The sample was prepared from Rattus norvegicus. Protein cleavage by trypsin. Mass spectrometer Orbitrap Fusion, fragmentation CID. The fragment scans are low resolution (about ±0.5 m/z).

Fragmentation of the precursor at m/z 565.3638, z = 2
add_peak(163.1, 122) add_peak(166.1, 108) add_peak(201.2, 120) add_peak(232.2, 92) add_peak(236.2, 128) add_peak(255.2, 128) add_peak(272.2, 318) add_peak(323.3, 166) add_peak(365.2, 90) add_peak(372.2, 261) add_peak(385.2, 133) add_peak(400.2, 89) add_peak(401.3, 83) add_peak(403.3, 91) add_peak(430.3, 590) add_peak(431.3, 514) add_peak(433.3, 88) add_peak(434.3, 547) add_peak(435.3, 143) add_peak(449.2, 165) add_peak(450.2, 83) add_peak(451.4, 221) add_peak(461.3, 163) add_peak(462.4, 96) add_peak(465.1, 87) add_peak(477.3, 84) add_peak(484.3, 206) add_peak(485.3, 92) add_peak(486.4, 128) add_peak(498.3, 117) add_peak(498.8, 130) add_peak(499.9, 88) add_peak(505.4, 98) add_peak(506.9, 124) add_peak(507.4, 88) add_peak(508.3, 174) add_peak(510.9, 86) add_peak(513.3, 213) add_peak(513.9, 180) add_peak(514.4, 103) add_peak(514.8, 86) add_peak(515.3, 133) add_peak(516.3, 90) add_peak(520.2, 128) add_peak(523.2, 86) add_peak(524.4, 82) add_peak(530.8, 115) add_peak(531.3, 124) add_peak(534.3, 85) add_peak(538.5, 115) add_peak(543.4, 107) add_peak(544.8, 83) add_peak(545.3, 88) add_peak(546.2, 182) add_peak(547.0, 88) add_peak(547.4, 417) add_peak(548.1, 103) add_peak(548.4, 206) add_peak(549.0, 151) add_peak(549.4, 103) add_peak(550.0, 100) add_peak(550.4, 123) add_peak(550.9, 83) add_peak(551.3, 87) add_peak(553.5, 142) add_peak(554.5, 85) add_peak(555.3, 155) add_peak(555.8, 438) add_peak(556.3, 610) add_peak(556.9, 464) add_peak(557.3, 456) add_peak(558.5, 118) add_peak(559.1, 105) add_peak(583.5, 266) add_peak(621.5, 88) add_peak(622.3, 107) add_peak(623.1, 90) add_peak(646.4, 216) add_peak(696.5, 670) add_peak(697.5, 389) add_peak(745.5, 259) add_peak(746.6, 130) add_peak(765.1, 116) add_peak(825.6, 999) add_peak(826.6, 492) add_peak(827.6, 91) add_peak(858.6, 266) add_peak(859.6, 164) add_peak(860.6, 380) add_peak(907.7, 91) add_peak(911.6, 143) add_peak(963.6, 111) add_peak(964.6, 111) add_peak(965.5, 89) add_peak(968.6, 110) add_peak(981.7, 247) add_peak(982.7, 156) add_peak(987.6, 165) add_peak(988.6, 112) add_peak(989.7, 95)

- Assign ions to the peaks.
  255.2 is y(2)-17, 272.2 is y(2), 385.2 is y(3), 434.3 is b(1), 435.3 is b(1)+i, 484.3 is y(4), 547.4 is b(2), 556.3 is precursor-18^2, 583.5 is y(5), 646.4 is b(3), 696.5 is y(6), 697.5 is y(6)+i, 745.5 is b(4), 746.6 is b(4)+i, 858.6 is b(5), 859.6 is b(5)+i

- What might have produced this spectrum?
  (+304.21)-ELVVLPR
Estimated confidence: 90%

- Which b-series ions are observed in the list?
  b1, b2, b3, b4 and b5.